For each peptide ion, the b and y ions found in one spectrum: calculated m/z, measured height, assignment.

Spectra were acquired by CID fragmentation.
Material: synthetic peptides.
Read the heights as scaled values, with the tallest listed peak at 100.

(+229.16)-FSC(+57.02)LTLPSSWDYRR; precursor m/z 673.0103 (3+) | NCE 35
	247.645 (72.4) = y3²⁺
	305.159 (3.4) = y4²⁺
	331.220 (5.2) = y2
	377.239 (13.8) = b1
	398.198 (3.4) = y5²⁺
	441.714 (10.3) = y6²⁺
	464.271 (12.1) = b2
	485.230 (3.4) = y7²⁺
	494.283 (20.7) = y3
	533.757 (77.6) = y8²⁺
	590.299 (15.5) = y9²⁺
	609.310 (13.8) = y4
	624.301 (60.4) = b3
	640.823 (24.1) = y10²⁺
	697.365 (5.2) = y11²⁺
	737.385 (36.2) = b4
	777.380 (17.2) = y12²⁺
	795.390 (15.5) = y5
	820.896 (79.3) = y13²⁺
	838.433 (100.0) = b5
	882.422 (5.2) = y6
	921.956 (51.7) = b13²⁺
	951.517 (72.4) = b6
	969.454 (6.9) = y7
	1048.570 (25.9) = b7
	1066.506 (29.3) = y8
	1135.602 (3.4) = b8
	1179.591 (1.7) = y9
	1222.634 (3.4) = b9
	1523.740 (25.9) = b11

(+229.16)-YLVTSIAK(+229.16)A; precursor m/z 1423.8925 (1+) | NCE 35
	447.313 (3.0) = y2
	506.318 (8.0) = b2
	518.350 (7.0) = y3
	605.386 (11.0) = b3
	631.434 (3.0) = y4
	706.434 (9.0) = b4
	718.466 (6.0) = y5
	793.466 (14.0) = b5
	819.514 (11.0) = y6
	906.550 (12.0) = b6
	918.582 (6.0) = y7
	977.587 (25.0) = b7
	1031.666 (9.0) = y8
	1334.845 (100.0) = b8

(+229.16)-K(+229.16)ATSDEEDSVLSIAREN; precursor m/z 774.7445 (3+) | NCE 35
	294.218 (1.0) = b1²⁺
	329.736 (2.0) = b2²⁺
	345.182 (1.0) = y6²⁺
	380.260 (3.0) = b3²⁺
	418.204 (2.0) = y3
	423.776 (2.0) = b4²⁺
	481.290 (51.0) = b5²⁺
	489.242 (5.0) = y4
	545.811 (19.0) = b6²⁺
	587.428 (4.0) = b1
	602.326 (7.0) = y5
	610.332 (22.0) = b7²⁺
	658.465 (4.0) = b2
	667.846 (100.0) = b8²⁺
	681.331 (1.0) = y12²⁺
	689.358 (19.0) = y6
	711.362 (42.0) = b9²⁺
	738.844 (3.0) = y13²⁺
	759.513 (4.0) = b3
	760.896 (20.0) = b10²⁺
	802.442 (22.0) = y7
	817.438 (31.0) = b11²⁺
	846.545 (1.0) = b4
	860.954 (11.0) = b12²⁺
	901.510 (5.0) = y8
	917.496 (2.0) = b13²⁺
	953.014 (7.0) = b14²⁺
	961.572 (2.0) = b5
	988.542 (19.0) = y9
	1031.065 (2.0) = b15²⁺
	1095.586 (2.0) = b16²⁺
	1103.569 (5.0) = y10
	1219.657 (1.0) = b7
	1232.612 (3.0) = y11
	1334.684 (1.0) = b8
	1361.654 (7.0) = y12

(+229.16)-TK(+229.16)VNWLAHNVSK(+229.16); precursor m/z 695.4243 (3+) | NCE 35
	331.218 (3.0) = b1
	344.742 (3.0) = b2²⁺
	376.276 (17.0) = y1
	394.276 (2.0) = b3²⁺
	407.243 (23.0) = y5²⁺
	442.761 (6.0) = y6²⁺
	451.297 (13.0) = b4²⁺
	463.308 (47.0) = y2
	544.337 (37.0) = b5²⁺
	562.376 (42.0) = y3
	592.343 (8.0) = y8²⁺
	600.879 (69.0) = b6²⁺
	636.397 (100.0) = b7²⁺
	649.364 (5.0) = y9²⁺
	676.419 (60.0) = y4
	688.476 (6.0) = b2
	704.927 (20.0) = b8²⁺
	761.948 (43.0) = b9²⁺
	787.544 (3.0) = b3
	811.483 (43.0) = b10²⁺
	813.478 (29.0) = y5
	854.999 (9.0) = b11²⁺
	877.528 (3.0) = y11²⁺
	884.515 (20.0) = y6
	901.587 (4.0) = b4
	997.599 (3.0) = y7
	1087.666 (5.0) = b5
	1183.678 (2.0) = y8
	1200.750 (11.0) = b6
	1271.788 (22.0) = b7

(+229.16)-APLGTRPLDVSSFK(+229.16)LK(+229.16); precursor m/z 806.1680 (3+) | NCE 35
	301.207 (33.3) = b1
	376.276 (54.0) = y1
	413.261 (6.3) = b6²⁺
	461.787 (1.6) = b7²⁺
	489.360 (25.4) = y2
	497.347 (9.5) = y4²⁺
	511.344 (3.2) = b3
	518.329 (11.1) = b8²⁺
	540.863 (12.7) = y5²⁺
	568.366 (3.2) = b4
	575.843 (93.7) = b9²⁺
	584.379 (14.3) = y6²⁺
	625.377 (15.9) = b10²⁺
	633.913 (95.2) = y7²⁺
	668.893 (7.9) = b11²⁺
	669.413 (14.3) = b5
	691.426 (11.1) = y8²⁺
	712.409 (19.0) = b12²⁺
	747.968 (23.8) = y9²⁺
	785.943 (100.0) = b13²⁺
	796.495 (66.7) = y10²⁺
	825.514 (14.3) = b6
	846.618 (7.9) = y3
	874.545 (11.1) = y11²⁺
	922.567 (4.8) = b7
	925.069 (7.9) = y12²⁺
	953.580 (14.3) = y13²⁺
	964.572 (23.8) = b14²⁺
	993.686 (14.3) = y4
	1010.122 (6.3) = y14²⁺
	1021.114 (14.3) = b15²⁺
	1035.651 (7.9) = b8
	1058.648 (85.7) = y15²⁺
	1080.718 (6.3) = y5
	1150.678 (52.4) = b9
	1167.750 (6.3) = y6
	1249.747 (1.6) = b10
	1266.819 (52.4) = y7
	1381.846 (12.7) = y8
	1570.879 (1.6) = b13
	1591.982 (7.9) = y10

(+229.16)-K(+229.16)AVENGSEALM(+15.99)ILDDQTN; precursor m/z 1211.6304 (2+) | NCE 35
	587.428 (20.8) = b1
	658.465 (10.4) = b2
	672.880 (29.2) = b9²⁺
	705.305 (10.4) = y6
	729.422 (41.7) = b10²⁺
	757.534 (16.7) = b3
	802.940 (79.2) = b11²⁺
	818.389 (10.4) = y7
	859.482 (66.7) = b12²⁺
	886.576 (22.9) = b4
	916.024 (45.8) = b13²⁺
	965.424 (18.8) = y8
	973.537 (97.9) = b14²⁺
	1000.619 (58.3) = b5
	1031.051 (100.0) = b15²⁺
	1057.641 (10.4) = b6
	1078.509 (4.2) = y9
	1095.080 (31.2) = b16²⁺
	1144.673 (14.6) = b7
	1145.604 (35.4) = b17²⁺
	1149.546 (16.7) = y10
	1273.715 (18.8) = b8
	1344.752 (27.1) = b9
	1457.836 (31.2) = b10
	1604.872 (8.3) = b11
	1717.956 (6.2) = b12
	1831.040 (2.1) = b13

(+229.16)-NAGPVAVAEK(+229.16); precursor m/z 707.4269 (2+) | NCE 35
	344.213 (4.0) = b1
	376.276 (10.0) = y1
	415.250 (5.0) = b2
	472.272 (6.0) = b3
	505.318 (2.0) = y2
	535.824 (3.0) = y9²⁺
	576.355 (7.0) = y3
	668.393 (4.0) = b5
	675.424 (100.0) = y4
	739.430 (5.0) = b6
	746.461 (4.0) = y5
	838.498 (4.0) = b7
	845.529 (1.0) = y6
	909.536 (2.0) = b8
	942.582 (7.0) = y7
	999.604 (9.0) = y8
	1038.578 (7.0) = b9
	1070.641 (6.0) = y9